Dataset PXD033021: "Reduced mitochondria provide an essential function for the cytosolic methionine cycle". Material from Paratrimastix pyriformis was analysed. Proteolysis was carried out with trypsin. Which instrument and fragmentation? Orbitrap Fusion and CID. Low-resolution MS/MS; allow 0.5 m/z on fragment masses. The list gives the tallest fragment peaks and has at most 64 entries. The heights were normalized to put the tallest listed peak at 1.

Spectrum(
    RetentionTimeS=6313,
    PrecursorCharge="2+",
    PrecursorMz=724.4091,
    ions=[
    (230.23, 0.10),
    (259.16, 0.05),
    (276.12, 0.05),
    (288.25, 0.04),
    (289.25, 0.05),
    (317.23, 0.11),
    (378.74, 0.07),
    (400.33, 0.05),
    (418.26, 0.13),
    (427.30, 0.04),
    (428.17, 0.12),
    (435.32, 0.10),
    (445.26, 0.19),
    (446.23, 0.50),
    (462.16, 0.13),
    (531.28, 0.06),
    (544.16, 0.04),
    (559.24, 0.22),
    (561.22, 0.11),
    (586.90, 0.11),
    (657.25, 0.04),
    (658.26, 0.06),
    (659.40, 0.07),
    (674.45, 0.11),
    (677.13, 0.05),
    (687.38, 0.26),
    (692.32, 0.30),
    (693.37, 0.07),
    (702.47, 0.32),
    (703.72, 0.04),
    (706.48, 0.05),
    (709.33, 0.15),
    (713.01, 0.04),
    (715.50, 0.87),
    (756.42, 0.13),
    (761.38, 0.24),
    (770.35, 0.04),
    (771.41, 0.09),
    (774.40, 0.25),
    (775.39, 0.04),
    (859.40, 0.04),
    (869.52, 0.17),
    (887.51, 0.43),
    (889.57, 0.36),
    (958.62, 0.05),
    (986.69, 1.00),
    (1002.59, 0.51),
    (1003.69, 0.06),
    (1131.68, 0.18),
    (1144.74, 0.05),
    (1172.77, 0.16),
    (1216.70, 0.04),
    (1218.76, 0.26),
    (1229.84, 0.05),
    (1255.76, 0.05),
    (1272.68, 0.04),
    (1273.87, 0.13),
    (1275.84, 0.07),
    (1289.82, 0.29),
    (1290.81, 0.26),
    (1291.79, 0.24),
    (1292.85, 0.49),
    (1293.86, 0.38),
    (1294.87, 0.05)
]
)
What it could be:
* [+229.1629]-SEIQSLVWTR	99%
Calculated mass: 1446.8034 Da
Explained intensity: 64%
Bond coverage: 9 of 9
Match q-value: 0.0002
Taxon: Paratrimastix pyriformis
Order taken from the database: none
Peak annotations: y2-NH3 = 259.16; y2 = 276.12; a1 = 289.25; b1 = 317.23; a2 = 418.26; b2-H2O = 428.17; y3-NH3 or y7^2 = 445.26; b2 = 446.23; y3 = 462.16; a3 = 531.28; y4-NH3 = 544.16; b3 = 559.24; y4 = 561.22; y5-NH3 = 657.25; a4 = 659.40; y5 = 674.45; b4 = 687.38; precursor-H2O^2 = 715.50; b5-H2O = 756.42; y6 = 761.38; b5 = 774.40; b5 isotope = 775.39; b6-H2O = 869.52; b6 = 887.51; y7 = 889.57; a7 = 958.62; b7 = 986.69; y8 = 1002.59; y8 isotope = 1003.69; y9 = 1131.68; a8 = 1144.74; b8 = 1172.77; b9-H2O = 1255.76; b9 = 1273.87